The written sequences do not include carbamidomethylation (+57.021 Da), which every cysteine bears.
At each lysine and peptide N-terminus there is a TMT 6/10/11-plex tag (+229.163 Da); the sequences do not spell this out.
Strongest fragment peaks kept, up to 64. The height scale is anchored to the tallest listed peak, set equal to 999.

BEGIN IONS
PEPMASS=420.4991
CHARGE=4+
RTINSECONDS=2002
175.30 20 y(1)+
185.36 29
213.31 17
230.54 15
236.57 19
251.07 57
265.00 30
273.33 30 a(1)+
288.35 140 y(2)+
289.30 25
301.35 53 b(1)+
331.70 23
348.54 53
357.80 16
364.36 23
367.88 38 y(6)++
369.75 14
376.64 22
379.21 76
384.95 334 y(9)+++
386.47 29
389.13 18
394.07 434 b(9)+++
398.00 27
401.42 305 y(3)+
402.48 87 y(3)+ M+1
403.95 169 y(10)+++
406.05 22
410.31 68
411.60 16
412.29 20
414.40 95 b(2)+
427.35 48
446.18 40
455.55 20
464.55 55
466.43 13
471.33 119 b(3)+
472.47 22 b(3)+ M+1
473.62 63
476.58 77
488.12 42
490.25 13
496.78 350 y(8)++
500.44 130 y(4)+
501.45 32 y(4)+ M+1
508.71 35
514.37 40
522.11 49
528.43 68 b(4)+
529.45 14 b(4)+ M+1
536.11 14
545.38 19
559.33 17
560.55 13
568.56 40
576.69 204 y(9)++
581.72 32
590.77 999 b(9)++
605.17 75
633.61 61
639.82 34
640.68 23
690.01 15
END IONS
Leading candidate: ALGGCTRPHVILR
Confidence: 0.99
Runners-up: none
Formula: C70[13C]4H128N23[15N]O18S
Explained intensity: 71%
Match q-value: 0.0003
Protein match: tRNA (34-2'-O)-methyltransferase regulator WDR6 (WDR6, Q9NNW5)
Residues: 684-696
Species: Homo sapiens
Precursor neutral mass: 1677.967 Da

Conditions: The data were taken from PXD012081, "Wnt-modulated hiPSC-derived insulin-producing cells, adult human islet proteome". Derived from Homo sapiens. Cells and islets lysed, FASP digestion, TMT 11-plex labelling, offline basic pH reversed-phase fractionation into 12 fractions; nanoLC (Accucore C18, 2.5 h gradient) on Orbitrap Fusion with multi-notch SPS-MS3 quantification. The sample was digested using trypsin. Precursors were fragmented using CID; instrument: Orbitrap Fusion. Fragment masses are of low resolution, good to about 0.5 m/z.